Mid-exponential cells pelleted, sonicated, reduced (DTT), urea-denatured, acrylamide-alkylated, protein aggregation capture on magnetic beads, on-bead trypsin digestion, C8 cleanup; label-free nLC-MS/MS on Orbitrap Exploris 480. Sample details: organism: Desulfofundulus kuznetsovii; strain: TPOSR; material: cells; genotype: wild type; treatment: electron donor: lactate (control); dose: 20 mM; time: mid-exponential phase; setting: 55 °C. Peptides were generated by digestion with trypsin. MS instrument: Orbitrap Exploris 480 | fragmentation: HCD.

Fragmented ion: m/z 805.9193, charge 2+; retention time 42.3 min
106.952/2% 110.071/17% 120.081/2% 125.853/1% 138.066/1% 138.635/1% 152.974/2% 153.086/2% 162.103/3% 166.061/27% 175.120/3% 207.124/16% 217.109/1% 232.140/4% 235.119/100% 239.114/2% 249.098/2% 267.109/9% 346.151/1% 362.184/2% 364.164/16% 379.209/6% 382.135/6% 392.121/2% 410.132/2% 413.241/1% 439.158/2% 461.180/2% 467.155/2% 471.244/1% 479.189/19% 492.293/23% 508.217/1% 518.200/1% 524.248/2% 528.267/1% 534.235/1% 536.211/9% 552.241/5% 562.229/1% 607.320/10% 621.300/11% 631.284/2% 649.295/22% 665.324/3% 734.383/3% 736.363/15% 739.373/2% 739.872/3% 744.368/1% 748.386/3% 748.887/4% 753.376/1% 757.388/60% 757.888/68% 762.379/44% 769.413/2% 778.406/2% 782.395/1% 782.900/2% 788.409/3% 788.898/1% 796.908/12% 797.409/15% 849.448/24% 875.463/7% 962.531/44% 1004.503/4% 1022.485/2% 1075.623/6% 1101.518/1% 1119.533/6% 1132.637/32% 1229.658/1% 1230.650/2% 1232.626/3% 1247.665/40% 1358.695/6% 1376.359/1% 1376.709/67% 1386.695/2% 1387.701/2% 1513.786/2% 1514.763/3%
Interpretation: PHEDGLLLEDIFGR, probability 45%; PHEDGILLEDIFGR, probability 45%
The I/L forms fit the peaks equally well.
Assignments for the first candidate:
110.071	immonium H
120.081	immonium F
175.120	y1
207.124	a2
217.109	b2-H2O
232.140	y2
235.119	b2
239.114	internal HE-CO
249.098	internal HE-H2O
267.109	internal HE
346.151	b3-H2O
362.184	y3-NH3
364.164	b3
379.209	y3
382.135	internal HED
439.158	internal HEDG
461.180	b4-H2O
471.244	internal LLED
479.189	b4
492.293	y4
508.217	a5
518.200	b5-H2O
536.211	b5
607.320	y5
621.300	a6
631.284	b6-H2O
649.295	b6
734.383	a7
736.363	y6
744.368	b7-H2O
748.386	y13-H2O^2
748.887	y13-H2O^2 M+1
757.388	y13^2
757.888	y13^2 M+1
762.379	b7
796.908	p-H2O^2
797.409	p-H2O^2 M+1
849.448	y7
875.463	b8
962.531	y8
1004.503	b9
1075.623	y9
1101.518	b10-H2O
1119.533	b10
1132.637	y10
1229.658	y11-H2O
1232.626	b11
1247.665	y11
1358.695	y12-H2O
1376.709	y12